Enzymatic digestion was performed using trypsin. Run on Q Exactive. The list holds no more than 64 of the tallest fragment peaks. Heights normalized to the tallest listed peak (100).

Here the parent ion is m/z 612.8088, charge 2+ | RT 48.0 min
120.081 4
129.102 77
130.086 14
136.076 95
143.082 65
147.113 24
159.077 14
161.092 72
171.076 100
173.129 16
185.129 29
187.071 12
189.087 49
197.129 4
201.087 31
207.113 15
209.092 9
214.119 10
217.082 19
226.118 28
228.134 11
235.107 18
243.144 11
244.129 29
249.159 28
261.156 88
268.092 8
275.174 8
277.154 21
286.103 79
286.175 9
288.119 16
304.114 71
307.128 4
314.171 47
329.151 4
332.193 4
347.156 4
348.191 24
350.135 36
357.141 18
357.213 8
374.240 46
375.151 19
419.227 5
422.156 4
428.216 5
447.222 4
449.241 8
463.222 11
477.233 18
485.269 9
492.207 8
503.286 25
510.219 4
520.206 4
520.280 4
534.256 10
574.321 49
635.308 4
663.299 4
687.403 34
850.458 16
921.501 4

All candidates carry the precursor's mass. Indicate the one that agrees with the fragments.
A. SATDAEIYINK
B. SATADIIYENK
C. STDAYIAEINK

Answer C: STDAYIAEINK. Per candidate, the matched b and y ions number 6 for A, 3 for B and 10 for C.

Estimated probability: 99%
Annotation: 129.10 y1-18, 130.09 y1-17, 136.08 imm. Y, 147.11 y1, 159.08 internal DA-28, 161.09 a2, 171.08 b2-18, 185.13 internal IA, 187.07 internal DA, 189.09 b2, 201.09 internal AE, 207.11 internal AY-28, 217.08 internal TD, 228.13 internal IN, 235.11 internal AY, 243.14 y2-18, 244.13 y2-17, 249.16 internal YI-28, 261.16 y2, 277.15 internal YI, 286.10 b3-18, 288.12 internal TDA, 304.11 b3, 314.17 internal IAE, 347.16 a4, 348.19 internal AYI, 350.14 internal DAY, 357.14 b4-18, 357.21 y3-17, 374.24 y3, 375.15 b4, 419.23 internal AYIA, 428.22 internal AEIN, 463.22 internal DAYI, 477.23 internal YIAE, 485.27 y4-18, 503.29 y4, 520.21 b5-18, 574.32 y5, 687.40 y6, 921.50 y8